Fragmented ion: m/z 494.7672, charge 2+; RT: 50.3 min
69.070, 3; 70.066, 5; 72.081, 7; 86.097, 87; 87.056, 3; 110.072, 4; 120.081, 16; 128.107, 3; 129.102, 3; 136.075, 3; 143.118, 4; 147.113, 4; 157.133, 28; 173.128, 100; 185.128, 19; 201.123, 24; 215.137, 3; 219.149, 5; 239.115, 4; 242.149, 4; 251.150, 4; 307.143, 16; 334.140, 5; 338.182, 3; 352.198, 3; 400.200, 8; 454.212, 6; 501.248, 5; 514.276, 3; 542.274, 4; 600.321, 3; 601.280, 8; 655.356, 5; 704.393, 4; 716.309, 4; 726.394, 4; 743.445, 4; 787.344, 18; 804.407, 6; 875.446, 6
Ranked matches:
1. IAGFVTHLM (0.99)
Modified residues: none
Molecular formula: C46H73N11O11S
Error: -1.3 ppm
Explained intensity: 75%
Bonds covered: 7 of 8
Taxon: Psylliodes chrysocephalus
Precursor neutral mass: 987.520 Da
Cleavage: one end was not made by the enzyme
What each peak is:
69.070, 3 unassigned; 70.066, 5 unassigned; 72.081, 7 imm V; 86.097, 87 imm L/I; 87.056, 3 unassigned; 110.072, 4 imm H; 120.081, 16 imm F; 128.107, 3 unassigned; 129.102, 3 unassigned; 136.075, 3 unassigned; 143.118, 4 unassigned; 147.113, 4 unassigned; 157.133, 28 a2; 173.128, 100 VT-CO internal; 185.128, 19 b2; 201.123, 24 VT internal; 215.137, 3 unassigned; 219.149, 5 unassigned; 239.115, 4 TH internal; 242.149, 4 b3; 251.150, 4 HL internal; 307.143, 16 unassigned; 334.140, 5 unassigned; 338.182, 3 VTH internal; 352.198, 3 THL internal; 400.200, 8 y3; 454.212, 6 unassigned; 501.248, 5 y4; 514.276, 3 unassigned; 542.274, 4 unassigned; 600.321, 3 y5; 601.280, 8 unassigned; 655.356, 5 unassigned; 704.393, 4 unassigned; 716.309, 4 unassigned; 726.394, 4 b7; 743.445, 4 unassigned; 787.344, 18 unassigned; 804.407, 6 y7; 875.446, 6 y8

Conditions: The material is from Psylliodes chrysocephalus. Peptides were produced with trypsin as the protease. Fragmentation by HCD; spectra measured on Q Exactive.